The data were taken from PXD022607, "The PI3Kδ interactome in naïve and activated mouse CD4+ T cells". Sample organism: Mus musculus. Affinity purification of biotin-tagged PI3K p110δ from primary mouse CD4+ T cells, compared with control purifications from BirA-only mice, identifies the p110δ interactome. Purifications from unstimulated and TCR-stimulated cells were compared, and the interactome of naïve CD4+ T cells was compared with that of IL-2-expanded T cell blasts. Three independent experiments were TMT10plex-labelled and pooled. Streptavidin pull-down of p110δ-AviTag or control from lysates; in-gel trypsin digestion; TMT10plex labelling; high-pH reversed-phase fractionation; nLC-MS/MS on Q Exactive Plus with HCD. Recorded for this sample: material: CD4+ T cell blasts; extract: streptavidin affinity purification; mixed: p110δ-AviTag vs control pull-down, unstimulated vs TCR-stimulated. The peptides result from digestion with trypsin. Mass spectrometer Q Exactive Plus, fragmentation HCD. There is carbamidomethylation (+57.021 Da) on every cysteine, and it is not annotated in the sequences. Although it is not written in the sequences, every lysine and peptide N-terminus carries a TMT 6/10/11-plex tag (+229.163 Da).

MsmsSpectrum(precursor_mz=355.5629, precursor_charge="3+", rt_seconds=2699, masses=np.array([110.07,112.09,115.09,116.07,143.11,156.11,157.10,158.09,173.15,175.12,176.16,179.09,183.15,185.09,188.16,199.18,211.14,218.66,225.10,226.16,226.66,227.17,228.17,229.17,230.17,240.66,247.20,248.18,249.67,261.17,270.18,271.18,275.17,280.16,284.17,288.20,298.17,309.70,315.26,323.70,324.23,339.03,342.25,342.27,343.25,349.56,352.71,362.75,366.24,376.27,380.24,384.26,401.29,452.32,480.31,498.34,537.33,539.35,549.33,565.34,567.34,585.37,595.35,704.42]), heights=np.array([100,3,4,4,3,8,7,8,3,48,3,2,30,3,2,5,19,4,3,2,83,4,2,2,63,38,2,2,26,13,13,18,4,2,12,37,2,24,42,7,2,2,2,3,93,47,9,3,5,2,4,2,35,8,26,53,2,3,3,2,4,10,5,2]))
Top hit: IHSPIIR - very strong
Mods: only the fixed ones
Calculated monoisotopic mass: 1063.6705 Da
Precursor error: -3.4 ppm
Intensity explained: 80%
Backbone bonds with an ion: 6 of 6
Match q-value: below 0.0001
Protein match: Bromodomain-containing protein 4 (Brd4, Q9ESU6)
Residues: 1151-1157
Organism: Mus musculus
Precursor neutral mass: 1063.667 Da
Peak labels: 110.07 = Imm-H, 112.09 = Imm-R-NH3, 157.10 = int. SP-CO, 158.09 = y1-NH3, 175.12 = y1, 183.15 = int. PI-CO, 185.09 = int. SP, 199.18 = int. II-CO, 211.14 = int. PI, 225.10 = int. HS, 227.17 = int. II, 230.17 = tag ion, 240.66 = b2++, 249.67 = y4++, 271.18 = y2-NH3, 275.17 = b3-H2O++, 280.16 = int. SPI-H2O, 284.17 = b3++, 288.20 = y2, 298.17 = int. SPI, 315.26 = a1, 323.70 = b4-H2O++, 324.23 = int. PII, 343.25 = b1, 349.56 = precursor-H2O+++, 352.71 = y6-H2O++, 380.24 = b5-H2O++, 384.26 = y3-NH3, 401.29 = y3, 452.32 = a2, 480.31 = b2, 498.34 = y4, 539.35 = a3, 549.33 = b3-H2O, 567.34 = b3, 585.37 = y5, 704.42 = y6-H2O